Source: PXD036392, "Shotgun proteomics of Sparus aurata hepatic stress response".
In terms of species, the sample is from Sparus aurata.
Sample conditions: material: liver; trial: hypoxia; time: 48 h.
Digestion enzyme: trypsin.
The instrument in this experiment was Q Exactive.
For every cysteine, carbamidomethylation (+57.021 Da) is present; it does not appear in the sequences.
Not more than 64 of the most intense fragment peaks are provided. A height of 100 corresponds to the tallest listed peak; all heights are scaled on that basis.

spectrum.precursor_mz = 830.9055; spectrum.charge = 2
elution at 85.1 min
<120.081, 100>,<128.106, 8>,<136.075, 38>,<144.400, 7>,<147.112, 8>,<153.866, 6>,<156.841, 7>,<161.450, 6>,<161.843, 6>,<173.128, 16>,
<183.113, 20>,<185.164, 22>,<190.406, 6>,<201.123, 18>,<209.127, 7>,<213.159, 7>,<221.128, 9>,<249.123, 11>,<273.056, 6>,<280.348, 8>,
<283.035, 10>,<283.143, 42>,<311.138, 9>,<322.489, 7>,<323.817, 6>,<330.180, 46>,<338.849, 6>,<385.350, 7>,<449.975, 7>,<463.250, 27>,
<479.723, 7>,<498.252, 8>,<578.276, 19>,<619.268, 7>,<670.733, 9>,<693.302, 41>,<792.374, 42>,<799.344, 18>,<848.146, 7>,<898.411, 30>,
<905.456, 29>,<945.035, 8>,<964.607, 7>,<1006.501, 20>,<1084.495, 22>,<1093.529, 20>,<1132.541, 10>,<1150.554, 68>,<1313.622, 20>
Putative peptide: VTFYGSTLVDN[Deamidated]SSAAK
Reliability: high, 99%
PTMs: deamidation on N11 | Formula: C73H113N17O27 | Calculated mass: 1659.7992 Da | Error: -1.6 ppm | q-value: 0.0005 | Source protein: Aldehyde dehydrogenase 1 family member L1 (ALDH1L1, A0A671UEE5) | Precursor neutral mass: 1659.796 Da | Order not fixed by the main ion series: V1-T2, S12-A15
Marked peaks:
120.081 immonium F
136.075 immonium Y
147.112 y1
173.128 a2
183.113 b2-H2O
185.164 internal LV-CO
201.123 b2
213.159 internal LV
221.128 internal TF-CO
249.123 internal TF
283.143 internal FY-CO
311.138 internal FY
330.180 b3-H2O
463.250 y5
578.276 y6
693.302 y7
792.374 y8
905.456 y9
1006.501 y10
1093.529 y11
1132.541 y12-H2O
1150.554 y12
1313.622 y13